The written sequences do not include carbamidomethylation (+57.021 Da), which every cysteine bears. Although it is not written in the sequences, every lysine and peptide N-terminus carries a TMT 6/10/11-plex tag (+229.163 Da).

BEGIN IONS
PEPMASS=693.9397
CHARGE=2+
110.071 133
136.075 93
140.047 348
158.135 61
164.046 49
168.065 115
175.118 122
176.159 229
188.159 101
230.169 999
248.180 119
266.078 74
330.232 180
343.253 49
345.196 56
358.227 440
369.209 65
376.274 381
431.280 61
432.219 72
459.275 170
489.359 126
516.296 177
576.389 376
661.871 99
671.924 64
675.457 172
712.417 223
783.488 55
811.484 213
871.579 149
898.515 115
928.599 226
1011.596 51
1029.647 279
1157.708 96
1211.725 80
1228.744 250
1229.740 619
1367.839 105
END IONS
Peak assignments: {"376.27": "y1 +K", "489.36": "y2 +L", "576.39": "y3 +S", "675.46": "y4 +V", "871.58": "y6 +PV", "928.60": "y7 +G", "1029.65": "y8 +T", "358.23": "b1 +Q", "459.28": "b2 +T", "516.30": "b3 +G", "712.42": "b5 +PV", "811.48": "b6 +V", "898.52": "b7 +S", "1011.60": "b8 +L", "330.23": "a1", "431.28": "a2", "783.49": "a6", "230.17": "tag ion"}
Proposed sequence: QTGPVVSLK
Conf.: very high
Lower-ranked matches: nothing close
Modified residues: only the fixed ones
Elemental formula: C57[13C]8H113N13[15N]2O17
Monoisotopic mass: 1385.8648 Da
Error: +0.0 ppm
Share of listed intensity explained: 59%
Cleavages seen: 7 of 8
Protein: Multiple PDZ domain protein (NEMVEDRAFT_v1g216282, A7SRG3)
Species: Nematostella vectensis
Order taken from the database: P4-V5

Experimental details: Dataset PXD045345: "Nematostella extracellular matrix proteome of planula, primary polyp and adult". Derived from Nematostella vectensis. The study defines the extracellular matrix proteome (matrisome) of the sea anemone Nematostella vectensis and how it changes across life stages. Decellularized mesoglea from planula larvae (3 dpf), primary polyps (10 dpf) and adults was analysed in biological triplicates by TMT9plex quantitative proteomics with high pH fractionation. Experimental condition: material: decellularized mesoglea (extracellular matrix). The sample was digested using trypsin. Instrument | Q Exactive.